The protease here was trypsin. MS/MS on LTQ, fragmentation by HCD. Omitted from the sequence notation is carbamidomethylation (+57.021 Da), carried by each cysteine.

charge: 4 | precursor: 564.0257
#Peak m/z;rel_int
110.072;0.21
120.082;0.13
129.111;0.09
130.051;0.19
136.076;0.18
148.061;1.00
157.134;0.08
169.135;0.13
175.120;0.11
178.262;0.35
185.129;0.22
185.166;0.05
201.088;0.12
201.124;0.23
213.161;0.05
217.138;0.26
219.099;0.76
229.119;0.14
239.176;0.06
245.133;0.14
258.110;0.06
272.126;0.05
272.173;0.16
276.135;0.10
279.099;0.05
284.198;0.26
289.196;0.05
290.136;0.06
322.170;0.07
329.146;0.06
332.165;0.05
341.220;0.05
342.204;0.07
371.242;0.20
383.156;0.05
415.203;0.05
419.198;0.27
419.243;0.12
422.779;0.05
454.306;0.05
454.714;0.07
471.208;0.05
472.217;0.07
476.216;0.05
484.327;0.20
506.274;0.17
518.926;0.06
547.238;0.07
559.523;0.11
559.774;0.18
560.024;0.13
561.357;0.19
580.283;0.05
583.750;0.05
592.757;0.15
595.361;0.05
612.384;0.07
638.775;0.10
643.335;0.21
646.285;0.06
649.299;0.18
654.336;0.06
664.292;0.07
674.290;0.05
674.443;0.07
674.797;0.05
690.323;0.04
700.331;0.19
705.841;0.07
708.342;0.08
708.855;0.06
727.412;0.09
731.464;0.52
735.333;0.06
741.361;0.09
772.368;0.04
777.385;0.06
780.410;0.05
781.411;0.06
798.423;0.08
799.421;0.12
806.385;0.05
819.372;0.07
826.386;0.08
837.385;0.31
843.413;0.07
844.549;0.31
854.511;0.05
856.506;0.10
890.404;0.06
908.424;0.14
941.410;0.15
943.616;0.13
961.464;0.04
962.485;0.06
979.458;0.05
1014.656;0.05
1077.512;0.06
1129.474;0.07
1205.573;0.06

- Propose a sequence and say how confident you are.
  ERADVEHMSELLAEHSPFR
Assignment confidence: secure

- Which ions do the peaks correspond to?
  [(110.072, "H immonium"), (120.082, "F immonium"), (175.120, "y1+"), (322.170, "y5++"), (419.198, "b7++"), (419.243, "y3+"), (472.217, "b4+"), (506.274, "y4+"), (559.523, "precursor-H2O++++"), (559.774, "precursor-NH3++++"), (560.024, "precursor-NH3++++ 13C"), (583.750, "b10-H2O++"), (592.757, "b10++"), (643.335, "y5+"), (649.299, "b11++"), (700.331, "b6+"), (705.841, "b12++"), (708.855, "y12++"), (741.361, "b13++"), (777.385, "y13++"), (819.372, "b7-H2O+"), (826.386, "y7-NH3+"), (837.385, "b7+"), (843.413, "y7+")]
Looks chimeric with: LMSTFQEAAE/2 at m/z 563.76, with y1+ 148.061, y2+ 219.099, b2+ 245.133, y3+ 290.136, b3+ 332.165, y5+ 547.238, b5+ 580.283, b6+ 708.342, b8+ 908.424, b9+ 979.458